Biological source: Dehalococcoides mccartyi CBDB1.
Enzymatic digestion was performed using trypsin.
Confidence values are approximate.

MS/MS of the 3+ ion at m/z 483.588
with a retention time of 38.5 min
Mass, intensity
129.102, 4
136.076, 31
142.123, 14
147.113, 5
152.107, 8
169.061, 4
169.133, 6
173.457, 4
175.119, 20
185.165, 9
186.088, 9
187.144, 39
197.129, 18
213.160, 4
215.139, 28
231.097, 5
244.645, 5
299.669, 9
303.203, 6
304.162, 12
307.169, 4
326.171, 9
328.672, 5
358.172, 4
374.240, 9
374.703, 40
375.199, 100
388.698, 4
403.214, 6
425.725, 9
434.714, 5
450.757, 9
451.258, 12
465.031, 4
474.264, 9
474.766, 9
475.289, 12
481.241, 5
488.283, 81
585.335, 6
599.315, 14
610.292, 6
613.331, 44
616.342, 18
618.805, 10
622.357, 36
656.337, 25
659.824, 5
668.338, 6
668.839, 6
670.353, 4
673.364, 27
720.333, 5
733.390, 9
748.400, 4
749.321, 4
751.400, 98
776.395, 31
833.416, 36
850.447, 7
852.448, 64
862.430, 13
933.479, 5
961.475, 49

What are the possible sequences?
* LVRDEYGQIAER [near certain]

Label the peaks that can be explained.
175.119,y1
304.162,y2
375.199,y3
488.283,y4
244.645,y4²⁺
616.342,y5
673.364,y6
618.805,y10²⁺
668.338,y11²⁺
213.160,b2
613.331,b5
307.169,b5²⁺
776.395,b6
388.698,b6²⁺
833.416,b7
961.475,b8
481.241,b8²⁺
358.172,y3-NH3
599.315,y5-NH3
299.669,y5-H2O²⁺
656.337,y6-NH3
328.672,y6-NH3²⁺
610.292,y10-NH3²⁺
659.824,y11-NH3²⁺
185.165,a2
585.335,a5
748.400,a6
933.479,a8
186.088,int(GQ)
136.076,immonium Y
668.839,y11²⁺+i

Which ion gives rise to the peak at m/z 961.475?
m/z 961.475 is labelled b8, which refers to the first 8 residues (LVRDEYGQ), charge 1+.

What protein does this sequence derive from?
Arsenite methyltransferase (cbdbA1384, A0A916NVW5), residues 7 to 18.

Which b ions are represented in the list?
b2, b5, b6, b7 and b8.

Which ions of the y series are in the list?
y1, y2, y3, y4, y5, y6, y10 and y11.